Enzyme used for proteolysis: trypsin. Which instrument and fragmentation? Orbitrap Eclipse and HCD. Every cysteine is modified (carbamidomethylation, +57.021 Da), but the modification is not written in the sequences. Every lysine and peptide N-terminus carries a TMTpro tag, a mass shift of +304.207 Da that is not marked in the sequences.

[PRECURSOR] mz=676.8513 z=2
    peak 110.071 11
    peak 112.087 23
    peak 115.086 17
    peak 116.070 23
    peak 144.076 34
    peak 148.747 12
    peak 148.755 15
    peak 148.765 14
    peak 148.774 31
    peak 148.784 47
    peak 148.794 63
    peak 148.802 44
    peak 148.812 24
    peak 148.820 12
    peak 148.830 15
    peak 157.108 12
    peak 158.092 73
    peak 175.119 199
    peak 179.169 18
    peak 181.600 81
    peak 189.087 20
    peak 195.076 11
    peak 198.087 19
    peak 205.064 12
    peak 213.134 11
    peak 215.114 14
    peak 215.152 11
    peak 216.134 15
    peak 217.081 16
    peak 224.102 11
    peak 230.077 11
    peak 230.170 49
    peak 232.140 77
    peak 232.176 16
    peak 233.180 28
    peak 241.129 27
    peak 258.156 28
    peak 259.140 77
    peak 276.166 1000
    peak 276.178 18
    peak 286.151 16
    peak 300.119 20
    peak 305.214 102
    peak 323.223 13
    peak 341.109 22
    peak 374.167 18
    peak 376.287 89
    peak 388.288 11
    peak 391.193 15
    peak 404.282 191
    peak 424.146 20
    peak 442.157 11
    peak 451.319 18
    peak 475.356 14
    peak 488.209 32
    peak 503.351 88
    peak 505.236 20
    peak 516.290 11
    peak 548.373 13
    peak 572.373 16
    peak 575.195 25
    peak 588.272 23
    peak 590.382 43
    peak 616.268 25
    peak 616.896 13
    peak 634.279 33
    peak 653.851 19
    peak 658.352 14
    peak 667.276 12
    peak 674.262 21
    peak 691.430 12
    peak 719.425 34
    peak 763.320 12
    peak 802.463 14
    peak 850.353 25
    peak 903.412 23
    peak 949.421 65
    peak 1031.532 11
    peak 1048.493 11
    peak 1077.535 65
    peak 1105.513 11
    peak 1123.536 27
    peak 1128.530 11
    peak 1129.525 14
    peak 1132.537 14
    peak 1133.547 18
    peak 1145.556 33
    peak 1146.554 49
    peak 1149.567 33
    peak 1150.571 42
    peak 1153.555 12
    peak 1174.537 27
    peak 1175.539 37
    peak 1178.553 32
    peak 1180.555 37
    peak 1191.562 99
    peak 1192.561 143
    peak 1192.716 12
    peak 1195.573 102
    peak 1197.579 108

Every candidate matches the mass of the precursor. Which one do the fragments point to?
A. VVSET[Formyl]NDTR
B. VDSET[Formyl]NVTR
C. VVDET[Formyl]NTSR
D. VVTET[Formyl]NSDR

Best fit: A

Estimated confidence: 0.90
Fragment assignments: 175.119 y1, 276.166 y2, 391.193 y3, 505.236 y4, 634.279 y5, 763.320 y6, 850.353 y7, 949.421 y8, 404.282 b1, 503.351 b2, 590.382 b3, 719.425 b4, 1077.535 b7, 157.108 y1-H2O, 158.092 y1-NH3, 258.156 y2-H2O, 259.140 y2-NH3, 374.167 y3-NH3, 488.209 y4-NH3, 616.268 y5-H2O, 572.373 b3-H2O, 376.287 a1, 475.356 a2, 691.430 a4, 189.087 int SE-CO, 217.081 int SE, 230.077 int ND, 112.087 imm. R-NH3, 305.214 whole tag